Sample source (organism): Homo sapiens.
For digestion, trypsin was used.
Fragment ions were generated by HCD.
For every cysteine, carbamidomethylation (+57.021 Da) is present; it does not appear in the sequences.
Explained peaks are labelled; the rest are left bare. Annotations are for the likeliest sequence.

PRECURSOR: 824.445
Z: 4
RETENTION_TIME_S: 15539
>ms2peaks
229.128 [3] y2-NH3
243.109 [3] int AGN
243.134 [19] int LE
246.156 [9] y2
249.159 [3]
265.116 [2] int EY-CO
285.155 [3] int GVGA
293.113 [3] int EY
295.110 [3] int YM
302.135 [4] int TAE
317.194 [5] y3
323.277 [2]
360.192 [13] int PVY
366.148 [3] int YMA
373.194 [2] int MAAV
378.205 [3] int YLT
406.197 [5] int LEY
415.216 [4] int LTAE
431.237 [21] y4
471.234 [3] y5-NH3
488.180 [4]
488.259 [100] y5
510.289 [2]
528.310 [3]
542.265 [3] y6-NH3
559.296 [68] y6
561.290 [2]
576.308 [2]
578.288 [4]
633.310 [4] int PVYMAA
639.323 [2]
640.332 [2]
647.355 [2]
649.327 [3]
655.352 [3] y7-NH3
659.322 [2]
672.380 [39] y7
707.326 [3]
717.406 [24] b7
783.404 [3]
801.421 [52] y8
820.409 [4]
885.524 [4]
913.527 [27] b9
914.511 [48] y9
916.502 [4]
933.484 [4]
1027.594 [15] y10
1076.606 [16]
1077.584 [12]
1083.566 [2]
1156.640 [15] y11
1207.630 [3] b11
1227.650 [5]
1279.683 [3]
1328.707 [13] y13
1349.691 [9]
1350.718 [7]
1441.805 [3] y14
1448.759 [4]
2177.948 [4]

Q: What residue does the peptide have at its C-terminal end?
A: The residue is arginine (R).

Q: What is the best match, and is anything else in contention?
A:
1. YRIGVGAPVYMAAVLEYLTAEILELAGNAAR (prob. 99%)

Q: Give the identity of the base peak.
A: The ion at m/z 488.259 is y5, corresponding to the last 5 residues (GNAAR), charge 1+.

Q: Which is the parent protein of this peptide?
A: Core histone macro-H2A.1 (MACROH2A1, O75367), residues 39 to 69.

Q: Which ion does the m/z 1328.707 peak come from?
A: For m/z 1328.707, the assignment is y13: the last 13 residues (TAEILELAGNAAR), charge 1+.